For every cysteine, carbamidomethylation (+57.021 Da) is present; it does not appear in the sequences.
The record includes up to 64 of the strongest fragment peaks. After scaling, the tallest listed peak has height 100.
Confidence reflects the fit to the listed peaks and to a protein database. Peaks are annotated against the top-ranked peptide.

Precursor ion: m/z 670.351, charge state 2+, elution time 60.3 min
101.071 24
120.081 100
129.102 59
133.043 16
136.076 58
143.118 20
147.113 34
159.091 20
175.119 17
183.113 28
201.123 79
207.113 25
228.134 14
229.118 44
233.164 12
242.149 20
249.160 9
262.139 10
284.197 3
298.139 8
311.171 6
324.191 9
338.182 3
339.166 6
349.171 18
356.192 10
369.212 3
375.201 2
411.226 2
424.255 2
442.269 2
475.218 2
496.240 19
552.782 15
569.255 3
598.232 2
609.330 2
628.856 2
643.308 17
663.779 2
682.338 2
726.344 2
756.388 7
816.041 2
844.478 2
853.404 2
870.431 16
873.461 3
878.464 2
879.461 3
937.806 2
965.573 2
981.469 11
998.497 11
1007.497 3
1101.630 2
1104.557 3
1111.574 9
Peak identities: 147.113 [y1] | 262.139 [y2] | 349.171 [y3] | 496.240 [y4] | 643.308 [y5] | 756.388 [y6] | 870.431 [y7] | 998.497 [y8] | 1111.574 [y9] | 229.118 [b2] | 129.102 [y1-H2O] | 853.404 [y7-NH3] | 981.469 [y8-NH3] | 324.191 [b3-H2O] | 201.123 [a2] | 228.134 [NL internal] | 242.149 [IQ internal] | 356.192 [IQN internal] | 375.201 [NLF internal] | 101.071 [imm Q] | 120.081 [imm F]
Best candidate: EVIQNLFFSDK
Est. probability: 99%
Mods: none | Formula: C62H94N14O19 | Explained intensity: 64% | Cleavages seen: 9 of 10

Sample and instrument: enzyme=trypsin. Source instrument: Q Exactive HF.